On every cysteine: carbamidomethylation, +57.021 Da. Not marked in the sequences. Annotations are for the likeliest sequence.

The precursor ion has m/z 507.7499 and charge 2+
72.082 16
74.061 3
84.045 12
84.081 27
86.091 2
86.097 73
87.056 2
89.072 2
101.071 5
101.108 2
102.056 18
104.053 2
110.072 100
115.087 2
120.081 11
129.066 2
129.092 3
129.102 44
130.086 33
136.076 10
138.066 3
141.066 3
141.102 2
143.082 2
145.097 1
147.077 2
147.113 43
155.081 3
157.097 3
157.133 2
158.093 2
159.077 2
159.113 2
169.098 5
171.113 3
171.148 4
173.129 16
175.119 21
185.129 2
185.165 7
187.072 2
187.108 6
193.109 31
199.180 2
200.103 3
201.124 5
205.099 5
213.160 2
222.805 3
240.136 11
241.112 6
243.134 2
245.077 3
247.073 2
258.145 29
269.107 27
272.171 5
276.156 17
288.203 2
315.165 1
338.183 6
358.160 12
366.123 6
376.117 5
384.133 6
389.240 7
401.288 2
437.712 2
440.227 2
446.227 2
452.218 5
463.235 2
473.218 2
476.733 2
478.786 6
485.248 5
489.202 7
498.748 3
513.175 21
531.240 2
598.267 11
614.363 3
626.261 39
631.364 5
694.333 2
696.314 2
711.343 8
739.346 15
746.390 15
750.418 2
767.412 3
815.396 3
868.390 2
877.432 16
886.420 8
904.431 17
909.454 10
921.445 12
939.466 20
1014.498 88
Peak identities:
| m/z | ion |
|---|---|
| 147.113 | y1 +K |
| 276.156 | y2 +E |
| 389.240 | y3 +L |
| 631.364 | y5 +EL |
| 746.390 | y6 +D |
| 877.432 | y7 +M |
| 269.107 | b2 +HM |
| 384.133 | b3 +D |
| 513.175 | b4 +E |
| 626.261 | b5 +L |
| 739.346 | b6 +L |
| 868.390 | b7 +E |
| 129.102 | y1-H2O |
| 130.086 | y1-NH3 |
| 258.145 | y2-H2O |
| 366.123 | b3-H2O |
| 241.112 | a2 |
| 598.267 | a5 |
| 498.748 | precursor-H2O^2 |
| 1014.498 | precursor |
| 243.134 | EL internal |
| 245.077 | DE internal |
| 247.073 | MD internal |
| 358.160 | DEL internal |
| 376.117 | MDE internal |
| 489.202 | MDEL internal |
| 84.045 | immonium E-H2O |
| 84.081 | immonium K-NH3 |
| 86.097 | immonium L/I |
| 101.108 | immonium K |
| 102.056 | immonium E |
| 104.053 | immonium M |
| 110.072 | immonium H |
Candidate peptides:
1) HMDELLEK, 99%
Calculated mass: 1013.4852 Da
Precursor mass error: +0.1 ppm
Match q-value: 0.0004
Organism: Sordaria macrospora
Neutral mass: 1013.485 Da
Order not fixed by the main ion series: none

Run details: Sample organism: Sordaria macrospora. Recorded for this sample: material: mycelium; medium: Sordaria Westergaard's medium with 50 nM biotin and 40 mg/L arginine; time: 4 days growth; treatment: biotin boost 10 µM, 30 min; extract: biotin affinity purification (Strep-Tactin). The enzyme used for digestion was trypsin. The instrument was Q Exactive HF. Charge deconvolution was applied to those fragments whose charge was readable.